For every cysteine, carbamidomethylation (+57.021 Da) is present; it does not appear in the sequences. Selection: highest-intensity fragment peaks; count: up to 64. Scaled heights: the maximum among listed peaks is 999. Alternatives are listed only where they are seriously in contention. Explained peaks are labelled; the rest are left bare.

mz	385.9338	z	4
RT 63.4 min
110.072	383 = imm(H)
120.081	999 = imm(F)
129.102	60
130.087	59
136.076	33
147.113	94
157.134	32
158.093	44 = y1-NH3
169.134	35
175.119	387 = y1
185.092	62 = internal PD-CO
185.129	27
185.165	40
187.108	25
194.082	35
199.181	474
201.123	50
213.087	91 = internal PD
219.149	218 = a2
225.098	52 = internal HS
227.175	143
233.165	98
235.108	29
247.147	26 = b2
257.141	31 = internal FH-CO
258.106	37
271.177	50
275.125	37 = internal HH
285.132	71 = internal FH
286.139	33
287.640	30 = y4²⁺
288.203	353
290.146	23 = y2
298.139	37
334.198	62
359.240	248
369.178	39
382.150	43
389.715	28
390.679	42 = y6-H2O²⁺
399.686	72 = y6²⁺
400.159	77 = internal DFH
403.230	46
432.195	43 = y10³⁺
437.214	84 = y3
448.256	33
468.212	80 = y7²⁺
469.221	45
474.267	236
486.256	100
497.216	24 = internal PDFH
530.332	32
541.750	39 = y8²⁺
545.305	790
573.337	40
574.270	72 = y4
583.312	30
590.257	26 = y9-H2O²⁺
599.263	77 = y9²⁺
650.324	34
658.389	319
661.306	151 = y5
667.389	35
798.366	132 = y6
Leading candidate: VFPDFHHSHFDR
Certainty: 99%
Other possibilities: none
Molecular formula: C72H93N21O18; Monoisotopic mass: 1539.7007 Da; Mass error: +3.5 ppm; Share of listed intensity explained: 46%; Cleavages seen: 10 of 11; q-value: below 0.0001; Observed mass: 1539.706 Da; Order not shown by the fragments: V1-F2

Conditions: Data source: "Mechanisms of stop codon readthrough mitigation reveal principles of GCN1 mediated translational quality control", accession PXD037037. Organisms in this study: Caenorhabditis elegans and Homo sapiens. Digestion of the proteins employed trypsin. Instrument = Q Exactive HF; fragmentation = HCD.